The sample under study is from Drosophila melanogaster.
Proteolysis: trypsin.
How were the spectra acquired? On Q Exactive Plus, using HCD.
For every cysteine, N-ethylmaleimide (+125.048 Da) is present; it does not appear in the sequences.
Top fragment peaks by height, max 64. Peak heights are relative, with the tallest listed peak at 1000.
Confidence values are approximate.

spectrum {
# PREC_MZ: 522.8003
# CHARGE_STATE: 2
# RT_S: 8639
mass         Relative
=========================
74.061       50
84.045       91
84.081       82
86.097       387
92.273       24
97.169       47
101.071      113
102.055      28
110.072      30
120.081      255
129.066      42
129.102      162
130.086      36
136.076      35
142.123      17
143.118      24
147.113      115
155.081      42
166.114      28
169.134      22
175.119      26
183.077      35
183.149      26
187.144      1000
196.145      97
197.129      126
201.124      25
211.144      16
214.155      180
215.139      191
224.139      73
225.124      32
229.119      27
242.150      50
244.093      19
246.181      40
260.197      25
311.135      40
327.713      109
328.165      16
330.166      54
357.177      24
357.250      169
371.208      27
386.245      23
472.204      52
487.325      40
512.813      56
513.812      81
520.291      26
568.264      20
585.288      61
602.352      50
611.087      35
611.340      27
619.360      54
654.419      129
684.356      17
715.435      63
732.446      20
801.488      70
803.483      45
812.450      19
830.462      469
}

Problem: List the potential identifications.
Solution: TIDLDQLVK [0.99]

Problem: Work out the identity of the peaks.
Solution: a2 187.144, y7 830.462, immonium L/I 86.097, b2 215.139, y1-H2O 129.102, b2-H2O 197.129, y1 147.113, immonium Q 101.071, immonium Q-NH3 84.045, immonium K-NH3 84.081, y6 715.435, b3 330.166, int. DLDQ 472.204, y5 602.352, a1 74.061, y4 487.325, y2 246.181, y1-NH3 130.086, int. ID 229.119, int. ID-CO 201.124, int. LDQ 357.177, int. DQ 244.093, y7-H2O 812.450
Apparently also in the isolation window: QIAIVMLTR, 2+, precursor 522.82. Ions: y1 175.119, b2 242.150, y4 520.291, y5 619.360, y6 732.446, y7 803.483